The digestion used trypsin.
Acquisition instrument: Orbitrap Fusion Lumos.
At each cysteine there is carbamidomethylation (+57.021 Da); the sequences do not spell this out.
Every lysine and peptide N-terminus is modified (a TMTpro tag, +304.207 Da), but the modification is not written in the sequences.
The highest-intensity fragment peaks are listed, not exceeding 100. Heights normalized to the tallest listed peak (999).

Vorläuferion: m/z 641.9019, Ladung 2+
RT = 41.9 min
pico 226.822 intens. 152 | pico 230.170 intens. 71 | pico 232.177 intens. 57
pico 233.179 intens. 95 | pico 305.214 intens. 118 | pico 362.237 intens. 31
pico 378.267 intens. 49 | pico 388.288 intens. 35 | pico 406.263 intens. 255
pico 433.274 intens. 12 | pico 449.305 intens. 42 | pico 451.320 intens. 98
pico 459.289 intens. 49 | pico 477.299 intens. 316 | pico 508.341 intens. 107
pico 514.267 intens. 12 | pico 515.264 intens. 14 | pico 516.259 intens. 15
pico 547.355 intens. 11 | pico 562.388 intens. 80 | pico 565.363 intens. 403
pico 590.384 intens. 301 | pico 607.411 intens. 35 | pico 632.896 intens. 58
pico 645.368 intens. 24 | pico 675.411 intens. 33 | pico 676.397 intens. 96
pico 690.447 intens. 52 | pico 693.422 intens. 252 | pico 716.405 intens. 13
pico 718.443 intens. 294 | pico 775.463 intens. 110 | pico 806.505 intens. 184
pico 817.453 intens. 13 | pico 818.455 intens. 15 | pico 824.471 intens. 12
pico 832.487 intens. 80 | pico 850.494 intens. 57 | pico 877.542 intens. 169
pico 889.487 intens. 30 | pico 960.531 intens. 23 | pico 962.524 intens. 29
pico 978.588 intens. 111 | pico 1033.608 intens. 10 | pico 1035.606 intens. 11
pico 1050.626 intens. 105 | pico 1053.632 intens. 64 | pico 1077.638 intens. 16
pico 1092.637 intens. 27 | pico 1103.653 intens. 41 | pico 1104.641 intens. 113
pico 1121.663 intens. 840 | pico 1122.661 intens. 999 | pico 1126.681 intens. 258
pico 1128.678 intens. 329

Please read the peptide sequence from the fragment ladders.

Precursor (2+) at m/z 641.9019: neutral mass 1281.789 Da.

y ladder as read from the C-terminus, with water plus a proton (19.018) as the base:
y1 451.320: +432.302 = K(+304.21)
y2 508.341: +57.021 = G
y3 565.363: +57.022 = G
y4 693.422: +128.059 = Q
y5 806.505: +113.083 = L/I
y6 877.542: +71.037 = A
MH+ minus the last y ion: 405.25 = T with the terminal +304.21

b series (read from the N-terminus; start 1.007, a proton):
b1 406.263: +405.256 = T with the terminal +304.21
b2 477.299: +71.036 = A
b3 590.384: +113.085 = L/I
b4 718.443: +128.059 = Q
b5 775.463: +57.020 = G
b6 832.487: +57.024 = G
Delta (MH+ - H2O - last b): 432.30 = K(+304.21)

TALQGGK, calculated mass 1281.790 Da, is the peptide that was matched. The ladders do not distinguish L from I.

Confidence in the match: high, 99%
Marked peaks:
| m/z | ion |
|---|---|
| 451.320 | y1 +K |
| 508.341 | y2 +G |
| 565.363 | y3 +G |
| 693.422 | y4 +Q |
| 806.505 | y5 +L |
| 877.542 | y6 +A |
| 406.263 | b1 +T |
| 477.299 | b2 +A |
| 590.384 | b3 +L |
| 718.443 | b4 +Q |
| 775.463 | b5 +G |
| 832.487 | b6 +G |
| 547.355 | y3-18 |
| 675.411 | y4-18 |
| 676.397 | y4-17 |
| 459.289 | b2-18 |
| 378.267 | a1 |
| 449.305 | a2 |
| 562.388 | a3 |
| 690.447 | a4 |
| 632.896 | prec-18(2+) |
| 305.214 | tag ion |